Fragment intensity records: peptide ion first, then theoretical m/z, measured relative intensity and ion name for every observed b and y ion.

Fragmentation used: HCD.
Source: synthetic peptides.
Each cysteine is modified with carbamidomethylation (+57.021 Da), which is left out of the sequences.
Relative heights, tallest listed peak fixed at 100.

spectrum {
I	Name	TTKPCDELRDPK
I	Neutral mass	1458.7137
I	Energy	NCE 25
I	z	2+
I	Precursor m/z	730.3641
m=147.113 h=2 "y1"
m=203.103 h=3 "b2"
m=244.166 h=95 "y2"
m=331.198 h=5 "b3"
m=565.269 h=6 "y9²⁺"
m=608.785 h=18 "b10²⁺"
m=629.316 h=16 "y10²⁺"
m=703.308 h=4 "b6"
m=757.420 h=8 "y6"
m=1101.536 h=2 "b9"
m=1129.531 h=46 "y9"
m=1216.563 h=100 "b10"
}

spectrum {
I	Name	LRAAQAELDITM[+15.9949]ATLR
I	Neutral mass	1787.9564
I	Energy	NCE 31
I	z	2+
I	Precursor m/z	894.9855
m=175.119 h=29 "y1"
m=270.192 h=7 "b2"
m=288.203 h=3 "y2"
m=389.251 h=3 "y3"
m=460.288 h=3 "y4"
m=611.362 h=4 "b6"
m=700.864 h=5 "b13²⁺"
m=740.405 h=16 "b7"
m=821.455 h=44 "y7"
m=853.489 h=7 "b8"
m=936.482 h=5 "y8"
m=968.516 h=100 "b9"
m=1049.566 h=13 "y9"
m=1081.600 h=6 "b10"
m=1249.646 h=5 "y11"
m=1519.778 h=5 "y14"
}

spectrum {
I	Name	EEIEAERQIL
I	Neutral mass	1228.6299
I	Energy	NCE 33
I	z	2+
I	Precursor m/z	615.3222
m=132.102 h=12 "y1"
m=245.186 h=6 "y2"
m=259.092 h=62 "b2"
m=372.177 h=7 "b3"
m=529.346 h=16 "y4"
m=658.388 h=28 "y5"
m=729.425 h=81 "y6"
m=857.400 h=10 "b7"
m=858.468 h=100 "y7"
m=971.552 h=58 "y8"
m=985.458 h=23 "b8"
m=1100.595 h=2 "y9"
}